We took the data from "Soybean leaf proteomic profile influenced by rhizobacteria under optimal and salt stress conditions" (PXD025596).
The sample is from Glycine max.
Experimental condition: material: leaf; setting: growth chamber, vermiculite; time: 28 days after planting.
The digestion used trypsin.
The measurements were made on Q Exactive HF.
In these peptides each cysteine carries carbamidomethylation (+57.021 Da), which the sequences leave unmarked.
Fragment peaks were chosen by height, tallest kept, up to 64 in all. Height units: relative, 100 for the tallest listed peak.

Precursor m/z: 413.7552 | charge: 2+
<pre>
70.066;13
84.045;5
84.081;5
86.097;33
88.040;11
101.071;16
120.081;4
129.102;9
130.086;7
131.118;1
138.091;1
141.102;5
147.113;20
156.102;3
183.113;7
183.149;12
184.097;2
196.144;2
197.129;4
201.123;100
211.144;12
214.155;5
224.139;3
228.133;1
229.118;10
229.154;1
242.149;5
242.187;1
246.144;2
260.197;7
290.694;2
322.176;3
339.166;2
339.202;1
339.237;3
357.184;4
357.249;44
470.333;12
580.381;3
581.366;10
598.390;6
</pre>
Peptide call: DLQLPLK
Match confidence: very high, 99%
Modifications: none
Precursor mass error: -0.2 ppm
Intensity explained: 88%
Bond coverage: 5 of 6
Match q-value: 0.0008
What each peak is:
mz,ion
70.07,P immonium
84.05,Q-NH3 immonium
84.08,K-NH3 immonium
86.10,L/I immonium
88.04,a1
101.07,Q immonium
129.10,y1-H2O
130.09,y1-NH3
147.11,y1
183.15,internal-LP-CO
201.12,a2
211.14,internal-LP
214.16,internal-LQ-CO
229.12,b2
242.15,internal-LQ
242.19,y2-H2O
260.20,y2
339.17,b3-H2O
339.20,internal-QLP
339.24,y3-H2O
357.25,y3
470.33,y4
581.37,y5-NH3
598.39,y5